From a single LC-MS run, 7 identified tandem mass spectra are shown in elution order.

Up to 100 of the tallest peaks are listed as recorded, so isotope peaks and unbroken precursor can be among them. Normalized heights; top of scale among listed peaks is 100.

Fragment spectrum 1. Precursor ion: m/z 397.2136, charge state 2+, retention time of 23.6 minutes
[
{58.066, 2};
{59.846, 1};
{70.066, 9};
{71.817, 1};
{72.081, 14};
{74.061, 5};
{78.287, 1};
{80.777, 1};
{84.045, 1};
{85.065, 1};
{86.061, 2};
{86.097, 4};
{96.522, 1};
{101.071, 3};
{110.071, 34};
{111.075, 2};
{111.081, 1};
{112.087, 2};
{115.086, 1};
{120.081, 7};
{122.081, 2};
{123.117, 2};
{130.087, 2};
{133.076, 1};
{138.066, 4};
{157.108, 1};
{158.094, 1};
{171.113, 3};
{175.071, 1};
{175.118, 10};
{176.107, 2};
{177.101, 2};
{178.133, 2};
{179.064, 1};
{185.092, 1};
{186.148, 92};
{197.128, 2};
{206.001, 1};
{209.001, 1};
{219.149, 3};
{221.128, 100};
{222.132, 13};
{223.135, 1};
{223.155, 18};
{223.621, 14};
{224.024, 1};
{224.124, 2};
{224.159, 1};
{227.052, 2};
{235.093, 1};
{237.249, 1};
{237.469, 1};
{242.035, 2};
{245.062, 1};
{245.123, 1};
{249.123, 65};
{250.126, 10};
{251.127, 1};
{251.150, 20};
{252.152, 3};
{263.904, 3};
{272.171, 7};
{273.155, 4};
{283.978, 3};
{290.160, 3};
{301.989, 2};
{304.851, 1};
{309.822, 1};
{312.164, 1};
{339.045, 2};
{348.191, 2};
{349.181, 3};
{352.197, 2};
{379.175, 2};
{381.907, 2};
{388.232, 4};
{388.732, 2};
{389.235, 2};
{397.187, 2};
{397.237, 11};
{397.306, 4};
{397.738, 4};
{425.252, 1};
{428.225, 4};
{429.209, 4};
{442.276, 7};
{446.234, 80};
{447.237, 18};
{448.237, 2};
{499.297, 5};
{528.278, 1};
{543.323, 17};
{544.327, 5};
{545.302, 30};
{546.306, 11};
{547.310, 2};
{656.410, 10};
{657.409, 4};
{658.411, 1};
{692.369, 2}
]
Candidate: TFVPSSR
Reliability: very strong, 99%
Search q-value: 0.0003
Precursor neutral mass: 792.413 Da
Residues the ladder does not order: none
Fragment annotation: 175.118 -> y1; 349.181 -> y3; 446.234 -> y4; 223.621 -> y4(2+); 545.302 -> y5; 273.155 -> y5(2+); 692.369 -> y6; 249.123 -> b2; 348.191 -> b3; 157.108 -> y1-H2O; 158.094 -> y1-NH3; 245.123 -> y2-NH3; 428.225 -> y4-H2O; 429.209 -> y4-NH3; 528.278 -> y5-NH3; 74.061 -> a1; 221.128 -> a2; 175.071 -> SS internal; 185.092 -> PS internal; 197.128 -> VP internal; 70.066 -> immonium P; 72.081 -> immonium V; 112.087 -> immonium R-NH3; 120.081 -> immonium F; 222.132 -> a2 13C; 223.135 -> a2 13C2; 224.124 -> y4(2+) 13C; 250.126 -> b2 13C; 251.127 -> b2 13C2; 447.237 -> y4 13C; 448.237 -> y4 13C2; 546.306 -> y5 13C; 547.310 -> y5 13C2

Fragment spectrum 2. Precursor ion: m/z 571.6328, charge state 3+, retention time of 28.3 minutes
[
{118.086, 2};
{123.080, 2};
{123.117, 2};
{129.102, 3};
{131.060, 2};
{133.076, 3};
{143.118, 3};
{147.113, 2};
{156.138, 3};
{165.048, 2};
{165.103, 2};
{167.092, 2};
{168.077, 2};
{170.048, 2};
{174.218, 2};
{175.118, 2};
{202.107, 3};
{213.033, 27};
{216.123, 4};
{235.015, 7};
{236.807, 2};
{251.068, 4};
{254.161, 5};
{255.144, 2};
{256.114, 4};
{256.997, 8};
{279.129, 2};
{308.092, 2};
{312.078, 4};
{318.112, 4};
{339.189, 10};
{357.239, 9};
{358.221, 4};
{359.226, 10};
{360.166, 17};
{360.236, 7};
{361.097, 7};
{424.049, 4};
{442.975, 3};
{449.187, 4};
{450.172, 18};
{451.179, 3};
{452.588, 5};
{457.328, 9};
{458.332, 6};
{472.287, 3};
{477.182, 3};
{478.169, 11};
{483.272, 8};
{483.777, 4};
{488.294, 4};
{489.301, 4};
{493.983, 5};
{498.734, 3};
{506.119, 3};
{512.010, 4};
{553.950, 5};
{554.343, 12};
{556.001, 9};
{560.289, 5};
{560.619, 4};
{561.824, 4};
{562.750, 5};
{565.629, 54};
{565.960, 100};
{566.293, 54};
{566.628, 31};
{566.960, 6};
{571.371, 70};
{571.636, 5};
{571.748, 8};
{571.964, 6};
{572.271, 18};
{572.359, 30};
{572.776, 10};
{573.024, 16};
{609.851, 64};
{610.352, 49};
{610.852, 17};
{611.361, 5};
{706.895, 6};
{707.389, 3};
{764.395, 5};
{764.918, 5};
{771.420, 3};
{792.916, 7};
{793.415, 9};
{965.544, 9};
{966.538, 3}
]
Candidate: QGDGHPRPPAEVLSPR
Reliability: strong, 90%
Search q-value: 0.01
From protein: Beta-1,3-N-acetylglucosaminyltransferase lunatic fringe (Lfng, O09010)
Precursor neutral mass: 1711.877 Da
Residues the ladder does not order: G4-H5, P6-R7, P8-V12, L13-P15
Fragment annotation: 175.118 -> y1; 472.287 -> y4; 965.544 -> y9; 483.272 -> y9(2+); 609.851 -> y11(2+); 706.895 -> y13(2+); 764.395 -> y14(2+); 792.916 -> y15(2+); 254.161 -> y2-H2O; 255.144 -> y2-NH3; 168.077 -> b2-H2O; 477.182 -> b5-H2O; 478.169 -> b5-NH3; 498.734 -> b10-NH3(2+); 565.629 -> precursor-H2O(3+); 565.960 -> precursor-NH3(3+); 571.636 -> precursor(3+); 483.777 -> y9(2+) 13C; 566.293 -> precursor-NH3(3+) 13C; 566.628 -> precursor-NH3(3+) 13C2; 566.960 -> precursor-NH3(3+) 13C3; 610.352 -> y11(2+) 13C; 610.852 -> y11(2+) 13C2; 793.415 -> y15(2+) 13C

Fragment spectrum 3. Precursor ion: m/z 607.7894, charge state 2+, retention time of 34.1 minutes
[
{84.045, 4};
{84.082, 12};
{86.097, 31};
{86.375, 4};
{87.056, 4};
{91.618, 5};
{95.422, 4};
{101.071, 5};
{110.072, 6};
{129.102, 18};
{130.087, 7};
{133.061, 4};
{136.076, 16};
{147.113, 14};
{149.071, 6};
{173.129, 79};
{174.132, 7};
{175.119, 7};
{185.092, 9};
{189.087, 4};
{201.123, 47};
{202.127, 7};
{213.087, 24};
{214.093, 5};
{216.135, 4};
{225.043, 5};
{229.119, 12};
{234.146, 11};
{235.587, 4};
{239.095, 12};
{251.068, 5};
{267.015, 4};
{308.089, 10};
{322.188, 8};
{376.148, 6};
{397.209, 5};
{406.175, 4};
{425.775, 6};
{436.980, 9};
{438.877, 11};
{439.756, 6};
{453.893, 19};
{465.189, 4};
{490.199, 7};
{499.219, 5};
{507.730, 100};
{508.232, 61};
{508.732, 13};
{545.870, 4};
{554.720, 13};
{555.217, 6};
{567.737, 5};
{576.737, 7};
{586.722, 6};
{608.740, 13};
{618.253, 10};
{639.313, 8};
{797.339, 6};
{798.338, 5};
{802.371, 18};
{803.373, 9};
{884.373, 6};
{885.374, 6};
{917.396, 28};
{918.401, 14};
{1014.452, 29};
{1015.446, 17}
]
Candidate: SLPDYNQYSK
Reliability: very strong, 99%
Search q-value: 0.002
From protein: Coagulation factor V (F5, O88783)
Precursor neutral mass: 1213.564 Da
Residues the ladder does not order: S1-L2, N6-Q7
Fragment annotation: 147.113 -> y1; 234.146 -> y2; 397.209 -> y3; 639.313 -> y5; 802.371 -> y6; 917.396 -> y7; 1014.452 -> y8; 507.730 -> y8(2+); 201.123 -> b2; 129.102 -> y1-H2O; 130.087 -> y1-NH3; 216.135 -> y2-H2O; 499.219 -> y8-NH3(2+); 173.129 -> a2; 185.092 -> PD-CO internal; 213.087 -> PD internal; 376.148 -> PDY internal; 406.175 -> YNQ internal; 618.253 -> PDYNQ internal; 84.045 -> immonium Q-NH3; 84.082 -> immonium K-NH3; 86.097 -> immonium L/I; 87.056 -> immonium N; 101.071 -> immonium Q; 136.076 -> immonium Y; 174.132 -> a2 13C; 202.127 -> b2 13C; 508.232 -> y8(2+) 13C; 508.732 -> y8(2+) 13C2; 803.373 -> y6 13C; 918.401 -> y7 13C

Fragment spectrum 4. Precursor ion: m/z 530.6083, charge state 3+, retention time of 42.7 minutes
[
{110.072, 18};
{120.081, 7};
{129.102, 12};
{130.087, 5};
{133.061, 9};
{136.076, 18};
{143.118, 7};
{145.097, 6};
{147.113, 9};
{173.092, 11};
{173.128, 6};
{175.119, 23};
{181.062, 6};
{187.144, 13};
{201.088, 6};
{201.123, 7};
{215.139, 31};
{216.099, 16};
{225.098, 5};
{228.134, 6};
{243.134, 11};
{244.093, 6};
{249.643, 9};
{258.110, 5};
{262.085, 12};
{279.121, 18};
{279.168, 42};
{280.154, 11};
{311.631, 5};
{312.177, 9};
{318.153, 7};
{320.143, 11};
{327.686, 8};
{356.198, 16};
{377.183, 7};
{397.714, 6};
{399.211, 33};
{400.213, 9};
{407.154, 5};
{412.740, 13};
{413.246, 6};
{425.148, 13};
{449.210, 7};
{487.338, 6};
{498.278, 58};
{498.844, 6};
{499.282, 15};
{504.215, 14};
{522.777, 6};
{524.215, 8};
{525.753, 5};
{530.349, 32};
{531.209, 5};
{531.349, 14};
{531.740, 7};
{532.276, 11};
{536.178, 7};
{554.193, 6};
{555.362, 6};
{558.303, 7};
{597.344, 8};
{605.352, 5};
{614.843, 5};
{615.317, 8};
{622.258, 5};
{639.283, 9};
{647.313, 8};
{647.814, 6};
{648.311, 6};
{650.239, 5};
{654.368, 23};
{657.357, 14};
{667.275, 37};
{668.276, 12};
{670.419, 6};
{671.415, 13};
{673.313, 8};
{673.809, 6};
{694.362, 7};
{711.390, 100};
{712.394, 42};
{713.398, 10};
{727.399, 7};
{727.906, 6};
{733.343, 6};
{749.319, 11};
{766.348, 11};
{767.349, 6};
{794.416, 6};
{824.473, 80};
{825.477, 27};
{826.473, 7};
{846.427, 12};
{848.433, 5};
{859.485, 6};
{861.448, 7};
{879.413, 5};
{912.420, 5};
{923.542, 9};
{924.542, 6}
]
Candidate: LEM[Oxidation]NYVLGGVVSHR
Reliability: very strong, 99%
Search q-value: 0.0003
From protein: Fibulin-1 (Fbln1, Q08879)
Precursor neutral mass: 1588.803 Da
Residues the ladder does not order: L1-E2, M3-N4
Fragment annotation: 175.119 -> y1; 312.177 -> y2; 399.211 -> y3; 498.278 -> y4; 249.643 -> y4(2+); 597.344 -> y5; 654.368 -> y6; 327.686 -> y6(2+); 711.390 -> y7; 356.198 -> y7(2+); 824.473 -> y8; 412.740 -> y8(2+); 923.542 -> y9; 243.134 -> b2; 504.215 -> b4; 667.275 -> b5; 766.348 -> b6; 694.362 -> y7-NH3; 749.319 -> b6-NH3; 215.139 -> a2; 639.283 -> a5; 225.098 -> SH internal; 228.134 -> LGG internal; 262.085 -> M[Oxidation]N internal; 377.183 -> NYV internal; 425.148 -> M[Oxidation]NY internal; 524.215 -> M[Oxidation]NYV internal; 554.193 -> EM[Oxidation]NY internal; 110.072 -> immonium H; 136.076 -> immonium Y; 400.213 -> y3 13C; 499.282 -> y4 13C; 668.276 -> b5 13C; 712.394 -> y7 13C; 713.398 -> y7 13C2; 767.349 -> b6 13C; 825.477 -> y8 13C; 826.473 -> y8 13C2; 924.542 -> y9 13C

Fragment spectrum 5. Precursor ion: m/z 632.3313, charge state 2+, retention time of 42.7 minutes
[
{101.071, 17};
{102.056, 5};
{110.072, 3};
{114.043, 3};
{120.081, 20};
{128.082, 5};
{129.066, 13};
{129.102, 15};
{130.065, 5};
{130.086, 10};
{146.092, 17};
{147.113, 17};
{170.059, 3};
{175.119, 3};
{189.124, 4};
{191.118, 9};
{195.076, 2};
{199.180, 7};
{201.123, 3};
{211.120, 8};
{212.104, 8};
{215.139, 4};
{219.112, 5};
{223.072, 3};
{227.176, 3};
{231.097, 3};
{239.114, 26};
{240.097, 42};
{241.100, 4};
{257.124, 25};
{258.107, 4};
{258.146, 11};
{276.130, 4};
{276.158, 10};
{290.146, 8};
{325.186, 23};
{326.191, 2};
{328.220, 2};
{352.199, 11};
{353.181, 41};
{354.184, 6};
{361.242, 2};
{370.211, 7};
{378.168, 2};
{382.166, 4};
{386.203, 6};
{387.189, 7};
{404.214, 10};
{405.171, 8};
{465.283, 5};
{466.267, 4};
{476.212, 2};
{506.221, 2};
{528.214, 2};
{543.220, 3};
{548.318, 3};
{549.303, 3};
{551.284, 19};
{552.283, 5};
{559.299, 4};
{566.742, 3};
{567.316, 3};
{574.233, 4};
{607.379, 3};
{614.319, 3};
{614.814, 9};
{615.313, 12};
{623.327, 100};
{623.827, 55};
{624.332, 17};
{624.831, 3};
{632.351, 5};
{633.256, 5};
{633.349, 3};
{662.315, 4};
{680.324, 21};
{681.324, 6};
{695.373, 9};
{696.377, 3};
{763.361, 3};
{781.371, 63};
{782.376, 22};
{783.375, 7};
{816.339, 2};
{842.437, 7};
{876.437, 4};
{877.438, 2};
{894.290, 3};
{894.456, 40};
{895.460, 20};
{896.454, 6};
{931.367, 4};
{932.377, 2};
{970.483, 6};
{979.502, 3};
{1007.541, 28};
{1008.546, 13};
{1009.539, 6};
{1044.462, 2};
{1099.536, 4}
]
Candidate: QQILTEFQEK
Reliability: very strong, 99%
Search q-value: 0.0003
From protein: Serine protease inhibitor A3N (Serpina3n, Q91WP6)
Precursor neutral mass: 1262.648 Da
Residues the ladder does not order: none
Fragment annotation: 147.113 -> y1; 276.158 -> y2; 404.214 -> y3; 551.284 -> y4; 680.324 -> y5; 781.371 -> y6; 894.456 -> y7; 1007.541 -> y8; 257.124 -> b2; 370.211 -> b3; 129.102 -> y1-H2O; 130.086 -> y1-NH3; 258.146 -> y2-H2O; 386.203 -> y3-H2O; 387.189 -> y3-NH3; 662.315 -> y5-H2O; 763.361 -> y6-H2O; 876.437 -> y7-H2O; 559.299 -> y9-H2O(2+); 239.114 -> b2-H2O; 240.097 -> b2-NH3; 352.199 -> b3-H2O; 353.181 -> b3-NH3; 465.283 -> b4-H2O; 466.267 -> b4-NH3; 567.316 -> b5-NH3; 695.373 -> b6-H2O; 842.437 -> b7-H2O; 1099.536 -> b9-H2O; 101.071 -> a1; 623.327 -> precursor-H2O(2+); 199.180 -> IL-CO internal; 215.139 -> LT internal; 227.176 -> IL internal; 231.097 -> TE internal; 258.107 -> QE internal; 378.168 -> TEF internal; 506.221 -> TEFQ internal; 102.056 -> immonium E; 120.081 -> immonium F; 241.100 -> b2-NH3 13C; 354.184 -> b3-NH3 13C; 552.283 -> y4 13C; 623.827 -> precursor-H2O(2+) 13C; 624.332 -> precursor-H2O(2+) 13C2; 624.831 -> precursor-H2O(2+) 13C3; 681.324 -> y5 13C; 696.377 -> b6-H2O 13C; 782.376 -> y6 13C; 783.375 -> y6 13C2; 877.438 -> y7-H2O 13C; 895.460 -> y7 13C; 1008.546 -> y8 13C

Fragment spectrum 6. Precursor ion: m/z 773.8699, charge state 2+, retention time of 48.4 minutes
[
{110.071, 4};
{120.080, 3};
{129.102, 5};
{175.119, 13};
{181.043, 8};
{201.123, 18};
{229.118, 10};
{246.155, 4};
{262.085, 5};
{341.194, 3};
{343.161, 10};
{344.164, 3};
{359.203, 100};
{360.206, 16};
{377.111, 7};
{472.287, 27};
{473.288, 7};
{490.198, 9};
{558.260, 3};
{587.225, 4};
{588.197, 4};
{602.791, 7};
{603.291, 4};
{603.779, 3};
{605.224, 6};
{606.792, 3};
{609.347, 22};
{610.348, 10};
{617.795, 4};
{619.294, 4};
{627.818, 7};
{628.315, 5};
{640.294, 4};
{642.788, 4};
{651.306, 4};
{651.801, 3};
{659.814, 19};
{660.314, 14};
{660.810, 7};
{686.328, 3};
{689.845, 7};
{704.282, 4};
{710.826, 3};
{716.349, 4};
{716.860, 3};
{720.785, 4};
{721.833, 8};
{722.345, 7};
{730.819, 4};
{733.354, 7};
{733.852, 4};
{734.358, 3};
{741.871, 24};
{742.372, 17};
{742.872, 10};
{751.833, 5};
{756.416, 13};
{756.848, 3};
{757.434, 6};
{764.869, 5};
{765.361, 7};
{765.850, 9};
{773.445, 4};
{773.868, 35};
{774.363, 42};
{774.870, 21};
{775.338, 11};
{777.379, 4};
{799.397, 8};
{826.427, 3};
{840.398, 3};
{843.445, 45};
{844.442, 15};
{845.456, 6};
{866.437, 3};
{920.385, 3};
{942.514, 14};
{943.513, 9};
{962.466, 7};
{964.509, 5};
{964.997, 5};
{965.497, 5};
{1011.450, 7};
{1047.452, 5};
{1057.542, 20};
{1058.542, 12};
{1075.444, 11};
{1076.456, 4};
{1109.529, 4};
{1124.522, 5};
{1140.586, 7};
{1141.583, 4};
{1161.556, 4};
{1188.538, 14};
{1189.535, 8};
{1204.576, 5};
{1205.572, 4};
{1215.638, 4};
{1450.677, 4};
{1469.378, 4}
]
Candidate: DLNM[Oxidation]DVSFHLPSR
Reliability: very strong, 99%
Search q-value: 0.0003
From protein: Complement C3 (C3, P01027)
Precursor neutral mass: 1545.725 Da
Residues the ladder does not order: P11-S12
Fragment annotation: 175.119 -> y1; 359.203 -> y3; 472.287 -> y4; 609.347 -> y5; 756.416 -> y6; 843.445 -> y7; 942.514 -> y8; 1057.542 -> y9; 1204.576 -> y10; 602.791 -> y10(2+); 659.814 -> y11(2+); 716.349 -> y12(2+); 229.118 -> b2; 343.161 -> b3; 490.198 -> b4; 605.224 -> b5; 1075.444 -> b9; 1188.538 -> b10; 341.194 -> y3-H2O; 826.427 -> y7-NH3; 627.818 -> y11-CH4SO(2+); 651.306 -> y11-NH3(2+); 588.197 -> b5-NH3; 640.294 -> b6-CH4SO; 920.385 -> b8-H2O; 1011.450 -> b9-CH4SO; 201.123 -> a2; 1047.452 -> a9; 741.871 -> precursor-CH4SO(2+); 764.869 -> precursor-H2O(2+); 765.361 -> precursor-NH3(2+); 773.868 -> precursor(2+); 262.085 -> NM[Oxidation] internal; 377.111 -> NM[Oxidation]D internal; 110.071 -> immonium H; 120.080 -> immonium F; 344.164 -> b3 13C; 360.206 -> y3 13C; 473.288 -> y4 13C; 603.291 -> y10(2+) 13C; 610.348 -> y5 13C; 628.315 -> y11-CH4SO(2+) 13C; 660.314 -> y11(2+) 13C; 660.810 -> y11(2+) 13C2; 742.372 -> precursor-CH4SO(2+) 13C; 742.872 -> precursor-CH4SO(2+) 13C2; 774.363 -> precursor(2+) 13C; 774.870 -> precursor(2+) 13C2; 844.442 -> y7 13C; 943.513 -> y8 13C; 1058.542 -> y9 13C; 1076.456 -> b9 13C; 1189.535 -> b10 13C; 1205.572 -> y10 13C

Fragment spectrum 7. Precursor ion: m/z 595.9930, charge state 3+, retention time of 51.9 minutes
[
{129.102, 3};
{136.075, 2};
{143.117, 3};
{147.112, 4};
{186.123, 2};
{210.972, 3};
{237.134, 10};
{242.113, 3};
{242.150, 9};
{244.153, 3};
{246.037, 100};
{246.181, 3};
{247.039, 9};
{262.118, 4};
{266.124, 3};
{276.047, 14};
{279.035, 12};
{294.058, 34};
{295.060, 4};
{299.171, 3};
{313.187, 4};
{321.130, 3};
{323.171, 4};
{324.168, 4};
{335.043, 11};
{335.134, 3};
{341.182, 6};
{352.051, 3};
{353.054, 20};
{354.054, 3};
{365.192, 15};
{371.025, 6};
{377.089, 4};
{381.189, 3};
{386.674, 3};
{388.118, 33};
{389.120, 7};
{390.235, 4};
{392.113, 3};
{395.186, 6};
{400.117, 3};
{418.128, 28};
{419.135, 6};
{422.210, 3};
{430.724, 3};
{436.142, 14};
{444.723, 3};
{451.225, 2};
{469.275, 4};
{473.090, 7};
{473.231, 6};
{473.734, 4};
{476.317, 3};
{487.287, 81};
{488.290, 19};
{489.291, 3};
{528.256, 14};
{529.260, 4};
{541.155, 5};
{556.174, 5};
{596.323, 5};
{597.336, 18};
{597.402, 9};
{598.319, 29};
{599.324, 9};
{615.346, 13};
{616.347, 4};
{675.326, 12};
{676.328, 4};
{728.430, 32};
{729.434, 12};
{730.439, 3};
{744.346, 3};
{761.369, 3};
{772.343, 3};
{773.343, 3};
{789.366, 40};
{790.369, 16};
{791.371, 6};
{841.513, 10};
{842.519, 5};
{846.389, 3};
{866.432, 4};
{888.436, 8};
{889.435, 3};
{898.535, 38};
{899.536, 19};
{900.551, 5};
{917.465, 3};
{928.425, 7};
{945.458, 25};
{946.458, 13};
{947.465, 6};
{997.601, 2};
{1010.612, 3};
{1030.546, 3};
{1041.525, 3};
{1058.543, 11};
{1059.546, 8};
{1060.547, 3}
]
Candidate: VHQYFNVGLIQPGSVK
Reliability: very strong, 99%
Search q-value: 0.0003
From protein: Complement C3 (C3, P01027)
Precursor neutral mass: 1784.957 Da
Residues the ladder does not order: V1-H2, G13-S14
Fragment annotation: 147.112 -> y1; 246.181 -> y2; 390.235 -> y4; 487.287 -> y5; 615.346 -> y6; 728.430 -> y7; 841.513 -> y8; 898.535 -> y9; 997.601 -> y10; 237.134 -> b2; 365.192 -> b3; 528.256 -> b4; 675.326 -> b5; 789.366 -> b6; 395.186 -> b6(2+); 888.436 -> b7; 444.723 -> b7(2+); 945.458 -> b8; 473.231 -> b8(2+); 1058.543 -> b9; 129.102 -> y1-H2O; 469.275 -> y5-H2O; 598.319 -> y6-NH3; 299.171 -> y6-H2O(2+); 772.343 -> b6-NH3; 386.674 -> b6-NH3(2+); 928.425 -> b8-NH3; 761.369 -> a6; 917.465 -> a8; 1030.546 -> a9; 242.113 -> PGS internal; 242.150 -> IQ internal; 262.118 -> FN internal; 266.124 -> HQ internal; 341.182 -> PGSV internal; 136.075 -> immonium Y; 473.734 -> b8(2+) 13C; 488.290 -> y5 13C; 489.291 -> y5 13C2; 529.260 -> b4 13C; 599.324 -> y6-NH3 13C; 616.347 -> y6 13C; 676.328 -> b5 13C; 729.434 -> y7 13C; 730.439 -> y7 13C2; 790.369 -> b6 13C; 791.371 -> b6 13C2; 842.519 -> y8 13C; 889.435 -> b7 13C; 899.536 -> y9 13C; 946.458 -> b8 13C; 947.465 -> b8 13C2; 1059.546 -> b9 13C; 1060.547 -> b9 13C2

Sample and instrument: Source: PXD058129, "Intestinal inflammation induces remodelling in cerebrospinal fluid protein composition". organism=Mus musculus. Mice with colitis induced by dextran sodium sulfate were compared with control mice to test how peripheral intestinal inflammation changes cerebrospinal fluid protein composition. Label-free proteomics was run on single-animal CSF samples. The sample: material: cerebrospinal fluid; extract: ENRICH-iST bead enrichment. Cleavage enzyme: trypsin. For these measurements the instrument was Q Exactive.